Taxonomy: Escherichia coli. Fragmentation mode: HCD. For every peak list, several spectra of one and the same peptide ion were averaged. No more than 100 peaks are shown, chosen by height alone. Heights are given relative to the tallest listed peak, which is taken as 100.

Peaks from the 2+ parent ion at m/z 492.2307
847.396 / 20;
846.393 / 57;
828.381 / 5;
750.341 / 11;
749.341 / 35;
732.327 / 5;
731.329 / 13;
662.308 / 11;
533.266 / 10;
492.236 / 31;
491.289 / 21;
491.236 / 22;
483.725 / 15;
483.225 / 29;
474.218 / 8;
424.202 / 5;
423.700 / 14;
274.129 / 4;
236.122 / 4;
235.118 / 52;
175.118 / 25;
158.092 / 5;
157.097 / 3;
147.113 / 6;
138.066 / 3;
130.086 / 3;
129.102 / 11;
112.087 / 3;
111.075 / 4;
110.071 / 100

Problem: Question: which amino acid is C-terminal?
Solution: R = arginine.

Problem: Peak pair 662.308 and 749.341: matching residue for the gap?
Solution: The gap equals 87.033 and corresponds to serine (S), which has a residue mass of 87.032.

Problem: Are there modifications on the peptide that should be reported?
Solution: None to report.

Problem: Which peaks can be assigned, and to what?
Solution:
110.071 → immonium H
111.075 → immonium H M+1
112.087 → immonium R-NH3
158.092 → y1-NH3
175.118 → y1
235.118 → b2
236.122 → b2 M+1
423.700 → y7 2+
424.202 → y7 2+ M+1
483.225 → p-H2O 2+
483.725 → p-H2O 2+ M+1
492.236 → p 2+
533.266 → y4
662.308 → y5
731.329 → y6-H2O
732.327 → y6-H2O M+1
749.341 → y6
750.341 → y6 M+1
828.381 → y7-H2O
846.393 → y7
847.396 → y7 M+1

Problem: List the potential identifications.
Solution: HPSETQER, probability 0.99

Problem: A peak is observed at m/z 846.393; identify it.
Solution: m/z 846.393 is due to y7, that is, the last 7 residues (PSETQER), charge 1+.

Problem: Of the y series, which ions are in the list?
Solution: y1, y4, y5, y6 and y7.

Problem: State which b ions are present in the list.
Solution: b2.

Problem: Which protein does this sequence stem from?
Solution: Uncharacterized protein YaeQ (yaeQ, P0AA97), residues 32 to 39.